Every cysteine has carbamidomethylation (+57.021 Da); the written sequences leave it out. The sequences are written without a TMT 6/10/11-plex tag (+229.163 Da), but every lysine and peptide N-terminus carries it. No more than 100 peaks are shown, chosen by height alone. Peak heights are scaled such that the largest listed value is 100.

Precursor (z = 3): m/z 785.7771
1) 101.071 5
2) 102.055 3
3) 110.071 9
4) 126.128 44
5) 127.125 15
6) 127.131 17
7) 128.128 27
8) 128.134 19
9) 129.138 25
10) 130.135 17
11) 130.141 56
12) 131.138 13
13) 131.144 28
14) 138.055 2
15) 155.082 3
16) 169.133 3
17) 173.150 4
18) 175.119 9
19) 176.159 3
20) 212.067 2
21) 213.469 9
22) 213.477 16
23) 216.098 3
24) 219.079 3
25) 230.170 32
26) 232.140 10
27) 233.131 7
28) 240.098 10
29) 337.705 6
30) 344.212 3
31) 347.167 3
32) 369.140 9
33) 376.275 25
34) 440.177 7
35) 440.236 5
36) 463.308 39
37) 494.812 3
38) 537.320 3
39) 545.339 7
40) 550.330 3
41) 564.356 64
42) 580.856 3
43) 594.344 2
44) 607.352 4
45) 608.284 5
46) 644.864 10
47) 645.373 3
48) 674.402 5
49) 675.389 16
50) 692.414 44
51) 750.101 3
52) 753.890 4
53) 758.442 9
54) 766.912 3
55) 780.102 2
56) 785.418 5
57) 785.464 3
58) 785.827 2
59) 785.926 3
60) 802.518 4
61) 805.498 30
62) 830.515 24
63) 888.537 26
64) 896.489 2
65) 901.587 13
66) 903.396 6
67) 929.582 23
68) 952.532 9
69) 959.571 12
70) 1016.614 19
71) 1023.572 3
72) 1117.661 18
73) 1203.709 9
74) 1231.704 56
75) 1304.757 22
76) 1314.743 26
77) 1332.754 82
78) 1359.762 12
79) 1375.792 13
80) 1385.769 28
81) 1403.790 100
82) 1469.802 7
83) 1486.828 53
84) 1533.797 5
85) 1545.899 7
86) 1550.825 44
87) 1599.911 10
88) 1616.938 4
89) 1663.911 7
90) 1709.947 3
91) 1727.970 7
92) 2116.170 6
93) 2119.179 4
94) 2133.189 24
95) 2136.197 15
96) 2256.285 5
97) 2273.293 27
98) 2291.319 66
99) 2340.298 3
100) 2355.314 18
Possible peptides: {"NKEVSTNTAM(ox)IQTSK": "99%"}
Theoretical neutral mass: 2354.3084 Da | Mass error: +0.5 ppm | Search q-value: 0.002 | Precursor neutral mass: 2354.309 Da | Termini: one end was not made by the enzyme | Residues the ladder does not order: K2-E3
Identified fragments: immonium Q (101.071), immonium E (102.055), tag reporter (126.128), tag reporter (127.125), tag reporter (127.131), tag reporter (128.128), tag reporter (128.134), tag reporter (129.138), tag reporter (130.135), tag reporter (130.141), tag reporter (131.138), tag reporter (131.144), TN internal (216.098), AM(ox) internal (219.079), whole tag (230.170), y4-H2O²⁺ (337.705), b1 (344.212), y1 (376.275), y2 (463.308), b6-H2O²⁺ (550.330), y3 (564.356), b7-H2O²⁺ (607.352), y4-H2O (674.402), y4-NH3 (675.389), y4 (692.414), b10-H2O²⁺ (766.912), prec-NH3³⁺ (780.102), a3 (802.518), y5 (805.498), b3 (830.515), y6-CH4SO (888.537), b12²⁺ (896.489), a4 (901.587), b4 (929.582), y6 (952.532), y7-CH4SO (959.571), b5 (1016.614), y7 (1023.572), b6 (1117.661), a7 (1203.709), b7 (1231.704), a8 (1304.757), b8-H2O (1314.743), b8 (1332.754), a9 (1375.792), b9-H2O (1385.769), b9 (1403.790), b10-CH4SO (1486.828), b10-NH3 (1533.797), b10 (1550.825), b11-CH4SO (1599.911), b11 (1663.911), b12-CH4SO (1727.970), prec (2355.314)

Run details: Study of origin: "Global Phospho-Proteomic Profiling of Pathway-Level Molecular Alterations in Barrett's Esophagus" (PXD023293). Organism of origin: Homo sapiens. Experimental condition: material: esophageal biopsy; multiplexed: Barrett's esophagus, paired adjacent normal and non-Barrett's control biopsies. The proteins were cleaved with trypsin. Instrument | Q Exactive HF-X. Fragment peaks have been charge-reduced to 1+ wherever their charge could be determined.